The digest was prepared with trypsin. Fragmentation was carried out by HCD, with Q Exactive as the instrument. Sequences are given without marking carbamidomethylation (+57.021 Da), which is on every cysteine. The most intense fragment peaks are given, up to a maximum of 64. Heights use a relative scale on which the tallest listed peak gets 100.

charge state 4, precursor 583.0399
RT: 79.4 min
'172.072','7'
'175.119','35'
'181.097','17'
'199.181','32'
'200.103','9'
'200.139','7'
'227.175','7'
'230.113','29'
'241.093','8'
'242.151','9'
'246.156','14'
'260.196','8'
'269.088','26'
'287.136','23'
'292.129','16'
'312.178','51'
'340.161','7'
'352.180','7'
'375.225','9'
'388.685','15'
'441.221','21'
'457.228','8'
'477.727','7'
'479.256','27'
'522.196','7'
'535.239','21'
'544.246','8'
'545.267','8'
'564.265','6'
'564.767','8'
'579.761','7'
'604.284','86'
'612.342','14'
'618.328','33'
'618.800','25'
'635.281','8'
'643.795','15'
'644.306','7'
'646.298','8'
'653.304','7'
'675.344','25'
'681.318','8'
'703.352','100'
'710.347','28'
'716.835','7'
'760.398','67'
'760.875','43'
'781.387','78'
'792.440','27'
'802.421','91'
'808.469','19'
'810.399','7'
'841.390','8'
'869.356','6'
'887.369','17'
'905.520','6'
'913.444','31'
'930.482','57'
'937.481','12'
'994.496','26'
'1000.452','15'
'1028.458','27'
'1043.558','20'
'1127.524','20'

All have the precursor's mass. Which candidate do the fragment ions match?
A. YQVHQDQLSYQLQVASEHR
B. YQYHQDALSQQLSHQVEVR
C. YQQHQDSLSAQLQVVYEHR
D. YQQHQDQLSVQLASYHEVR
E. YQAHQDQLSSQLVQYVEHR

(C)
Matched b and y ions per candidate: 4 for A, 2 for B, 15 for C, 5 for D and 10 for E.

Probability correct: 0.99
Ions assigned:
- 175.119: y1
- 200.103: int AQ
- 242.151: int QL
- 287.136: int SAQ
- 292.129: b2
- 312.178: y2
- 352.180: y5²⁺
- 441.221: y3
- 457.228: y7-NH3²⁺
- 535.239: b9-H2O²⁺
- 544.246: b9²⁺
- 579.761: b10²⁺
- 604.284: y4
- 635.281: b11-NH3²⁺
- 643.795: b11²⁺
- 703.352: y5
- 802.421: y6
- 869.356: b7-H2O
- 887.369: b7
- 913.444: y7-NH3
- 930.482: y7
- 1000.452: b8
- 1043.558: y8